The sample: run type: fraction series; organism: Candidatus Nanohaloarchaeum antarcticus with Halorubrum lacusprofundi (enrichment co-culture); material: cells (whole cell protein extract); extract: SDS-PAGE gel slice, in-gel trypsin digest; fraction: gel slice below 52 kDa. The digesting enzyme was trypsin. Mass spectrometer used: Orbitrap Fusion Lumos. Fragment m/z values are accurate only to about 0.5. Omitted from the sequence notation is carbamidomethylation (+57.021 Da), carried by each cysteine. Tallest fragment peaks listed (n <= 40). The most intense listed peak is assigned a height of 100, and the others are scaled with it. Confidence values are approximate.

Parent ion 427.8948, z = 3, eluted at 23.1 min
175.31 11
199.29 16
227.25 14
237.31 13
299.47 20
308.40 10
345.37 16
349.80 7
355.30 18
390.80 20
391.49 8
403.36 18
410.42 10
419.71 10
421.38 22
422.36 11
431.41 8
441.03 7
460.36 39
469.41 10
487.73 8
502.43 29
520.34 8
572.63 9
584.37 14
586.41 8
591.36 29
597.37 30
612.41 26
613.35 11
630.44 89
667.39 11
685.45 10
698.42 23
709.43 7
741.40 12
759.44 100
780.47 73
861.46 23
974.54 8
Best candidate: HGIIYTHDAVR, 99%
Share of listed intensity explained: 35% | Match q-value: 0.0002
What each peak is: 175.31 y1+; 345.37 y3+; 460.36 y4+; 597.37 y5+; 299.47 y5++; 698.42 y6+; 349.80 y6++; 861.46 y7+; 431.41 y7++; 974.54 y8+; 487.73 y8++; 308.40 b3+; 421.38 b4+; 584.37 b5+; 685.45 b6+; 469.41 b8++; 403.36 b4-H2O+; 667.39 b6-H2O+